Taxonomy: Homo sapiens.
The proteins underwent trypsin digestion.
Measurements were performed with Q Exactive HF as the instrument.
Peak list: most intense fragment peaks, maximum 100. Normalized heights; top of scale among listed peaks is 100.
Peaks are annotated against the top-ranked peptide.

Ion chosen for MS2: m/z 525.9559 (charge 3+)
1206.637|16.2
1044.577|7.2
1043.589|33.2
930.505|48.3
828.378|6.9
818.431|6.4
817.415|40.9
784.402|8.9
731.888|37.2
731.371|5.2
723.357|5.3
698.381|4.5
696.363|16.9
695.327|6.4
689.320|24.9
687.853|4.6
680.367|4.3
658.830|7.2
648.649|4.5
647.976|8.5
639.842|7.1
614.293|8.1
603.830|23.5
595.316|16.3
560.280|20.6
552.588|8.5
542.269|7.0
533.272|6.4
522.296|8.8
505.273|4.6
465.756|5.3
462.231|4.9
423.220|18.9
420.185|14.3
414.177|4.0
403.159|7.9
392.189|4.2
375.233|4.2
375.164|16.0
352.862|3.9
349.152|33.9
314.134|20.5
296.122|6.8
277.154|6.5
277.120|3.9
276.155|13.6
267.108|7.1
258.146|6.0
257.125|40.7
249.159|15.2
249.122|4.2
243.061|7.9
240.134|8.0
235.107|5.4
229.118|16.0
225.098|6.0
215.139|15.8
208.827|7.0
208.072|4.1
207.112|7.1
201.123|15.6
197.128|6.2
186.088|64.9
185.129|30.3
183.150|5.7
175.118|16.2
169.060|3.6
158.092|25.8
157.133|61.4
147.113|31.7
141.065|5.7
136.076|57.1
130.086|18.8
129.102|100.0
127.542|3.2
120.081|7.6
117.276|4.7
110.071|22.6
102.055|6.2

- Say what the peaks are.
  y1-H2O (129.10) | int AN (186.09) | a2 (157.13) | imm. Y (136.08) | y7 (930.51) | y6 (817.42) | int ANA (257.13) | y12++ (731.89) | int NAY (349.15) | y8 (1043.59) | y1 (147.11) | b2 (185.13) | int AN-CO (158.09) | y5 (689.32) | y9++ (603.83) | imm. H (110.07) | y4 (560.28) | y3 (423.22) | y1-NH3 (130.09) | y11++ (696.36) | y9-NH3++ (595.32) | int YI-CO (249.16) | int ANAY (420.19) | y2 (276.16) | y8++ (522.30) | imm. F (120.08) | int EH (267.11) | int AY-CO (207.11) | y4-H2O (542.27) | int YI (277.15) | b5 (533.27) | imm. E (102.06) | y2-H2O (258.15) | int AY (235.11) | y7++ (465.76) | int NAYI (462.23) | a5 (505.27) | y11-NH3++ (687.85) | int FE-CO (249.12) | int EHF (414.18) | int FE (277.12)

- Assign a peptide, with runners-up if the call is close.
  IANAYIIKEHFEK
Certainty: 99%